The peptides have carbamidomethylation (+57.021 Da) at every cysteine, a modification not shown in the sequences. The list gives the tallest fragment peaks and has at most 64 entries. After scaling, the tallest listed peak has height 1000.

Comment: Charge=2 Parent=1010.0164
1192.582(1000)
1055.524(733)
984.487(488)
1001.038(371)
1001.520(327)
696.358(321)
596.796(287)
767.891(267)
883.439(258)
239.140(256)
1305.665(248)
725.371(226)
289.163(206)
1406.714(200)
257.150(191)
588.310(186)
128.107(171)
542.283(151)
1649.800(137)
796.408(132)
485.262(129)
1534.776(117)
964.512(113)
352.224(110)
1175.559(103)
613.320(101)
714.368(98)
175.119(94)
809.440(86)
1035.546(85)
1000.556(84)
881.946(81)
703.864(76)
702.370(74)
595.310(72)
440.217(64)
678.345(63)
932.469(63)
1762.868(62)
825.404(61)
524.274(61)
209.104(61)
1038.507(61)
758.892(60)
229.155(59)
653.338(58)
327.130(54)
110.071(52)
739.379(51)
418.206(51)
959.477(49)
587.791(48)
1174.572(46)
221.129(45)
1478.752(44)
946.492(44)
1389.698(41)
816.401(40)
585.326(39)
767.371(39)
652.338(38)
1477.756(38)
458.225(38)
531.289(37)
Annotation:
110.071,imm(H)
128.107,a1+
175.119,y1+
209.104,internal HA
229.155,a2+
239.140,b2-H2O+
257.150,b2+
289.163,y2+
352.224,b3-H2O+
418.206,y3+
485.262,b4+
524.274,b5-H2O+
531.289,y4+
542.283,b5+
585.326,a6+
587.791,y11-H2O++
588.310,y5+
595.310,b6-H2O+
596.796,y11++
613.320,b6+
653.338,y12++
696.358,b7-H2O+
703.864,y13++
714.368,b7+
725.371,y6+
739.379,y14++
758.892,y15-H2O++
767.891,y15++
796.408,y7+
809.440,b8-H2O+
816.401,y16-H2O++
825.404,y16++
881.946,y17++
883.439,y8+
932.469,y18++
946.492,b9-H2O+
964.512,b9+
984.487,y9+
1035.546,b10+
1038.507,y10-NH3+
1055.524,y10+
1174.572,y11-H2O+
1175.559,y11-NH3+
1192.582,y11+
1305.665,y12+
1389.698,y13-NH3+
1406.714,y13+
1477.756,y14+
1478.752,y14+ 13C
1534.776,y15+
1649.800,y16+
Proposed sequence: (ac)-LTLDGATIHATSAHGLENR (leaning)
Neutral mass: 2018.018 Da

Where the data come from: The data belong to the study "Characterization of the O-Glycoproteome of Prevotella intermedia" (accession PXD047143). The sample comes from Prevotella intermedia ATCC 25611 = DSM 20706. Conditions of this sample: strain: ATCC 25611. The digesting enzyme was trypsin. Acquisition instrument: Orbitrap Fusion Lumos.